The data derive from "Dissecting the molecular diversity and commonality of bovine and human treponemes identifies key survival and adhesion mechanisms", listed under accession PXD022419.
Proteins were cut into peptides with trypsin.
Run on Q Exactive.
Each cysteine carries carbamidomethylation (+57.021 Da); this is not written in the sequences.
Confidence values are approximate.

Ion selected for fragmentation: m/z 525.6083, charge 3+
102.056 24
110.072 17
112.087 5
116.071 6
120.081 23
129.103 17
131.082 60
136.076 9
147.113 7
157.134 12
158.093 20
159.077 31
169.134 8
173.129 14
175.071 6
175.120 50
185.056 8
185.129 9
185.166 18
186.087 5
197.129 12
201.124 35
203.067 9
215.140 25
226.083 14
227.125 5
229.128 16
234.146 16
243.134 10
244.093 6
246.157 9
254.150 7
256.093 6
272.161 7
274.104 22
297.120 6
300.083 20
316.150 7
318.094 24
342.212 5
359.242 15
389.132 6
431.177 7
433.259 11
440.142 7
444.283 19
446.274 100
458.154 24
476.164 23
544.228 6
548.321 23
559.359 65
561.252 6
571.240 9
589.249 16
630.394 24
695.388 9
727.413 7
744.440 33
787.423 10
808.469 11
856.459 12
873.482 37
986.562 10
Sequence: SADSDIIENALSLAR, 99%
PTMs: none
Formula: C65H111N19O26
Calculated mass: 1573.7948 Da
Error: +5.3 ppm
Explained intensity: 78%
Bonds covered: 12 of 14
Residues whose order the peaks leave open: S1-A2, S4-D5
Peak labels:
102.056: immonium E
112.087: immonium R-17
131.082: a_2
157.134: int(AL-28)
158.093: y_1-17
159.077: b_2
173.129: int(LS-28)
175.071: int(DS-28)
175.120: y_1
185.056: int(DS-18)
185.129: int(AL)
186.087: int(NA)
201.124: int(LS)
203.067: int(DS)
215.140: int(IE-28)
226.083: int(EN-18)
229.128: y_2-17
243.134: int(IE)
244.093: int(EN)
246.157: y_2
254.150: int(ALS-18)
256.093: b_3-18
272.161: int(ALS)
274.104: b_3
300.083: int(DSD-18)
316.150: int(SDI)
318.094: int(DSD)
342.212: y_3-17
359.242: y_3
389.132: int(ADSD)
431.177: int(DSDI)
446.274: y_4
458.154: b_5-18
476.164: b_5
559.359: y_5
561.252: a_6
571.240: b_6-18
589.249: b_6
630.394: y_6
727.413: y_7-17
744.440: y_7
856.459: y_8-17
873.482: y_8
986.562: y_9